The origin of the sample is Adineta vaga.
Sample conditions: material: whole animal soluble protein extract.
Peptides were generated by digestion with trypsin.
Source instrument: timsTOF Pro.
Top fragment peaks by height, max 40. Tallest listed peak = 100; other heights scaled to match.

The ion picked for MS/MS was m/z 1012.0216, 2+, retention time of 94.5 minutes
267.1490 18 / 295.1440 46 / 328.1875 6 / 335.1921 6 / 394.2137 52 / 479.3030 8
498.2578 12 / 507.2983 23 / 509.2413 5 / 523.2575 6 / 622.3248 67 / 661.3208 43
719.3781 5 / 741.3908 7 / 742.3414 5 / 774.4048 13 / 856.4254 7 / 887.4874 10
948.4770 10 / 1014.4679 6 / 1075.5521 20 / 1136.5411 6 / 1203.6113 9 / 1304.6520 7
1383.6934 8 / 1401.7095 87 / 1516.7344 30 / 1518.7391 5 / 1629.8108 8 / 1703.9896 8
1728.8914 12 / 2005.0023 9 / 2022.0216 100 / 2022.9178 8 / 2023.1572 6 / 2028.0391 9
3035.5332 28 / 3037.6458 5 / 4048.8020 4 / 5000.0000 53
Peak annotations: y3 = 335.19 | y4 = 498.26 | y5 = 661.32 | y6 = 774.40 | y7 = 887.49 | y9 = 1075.55 | y10 = 1203.61 | y11 = 1304.65 | y12 = 1401.71 | y13 = 1516.73 | y14 = 1629.81 | y15 = 1728.89 | b2 = 295.14 | b3 = 394.21 | b4 = 507.30 | b5 = 622.32 | b6 = 719.38 | b8 = 948.48 | b10 = 1136.54 | y12-H2O = 1383.69 | a2 = 267.15 | a4 = 479.30 | int. VLD = 328.19
Candidates: {"FFVLDPTQGMLIYYTSK": "99%"}
Monoisotopic mass: 2022.0172 Da | Mass error: +5.6 ppm | Explained intensity: 65%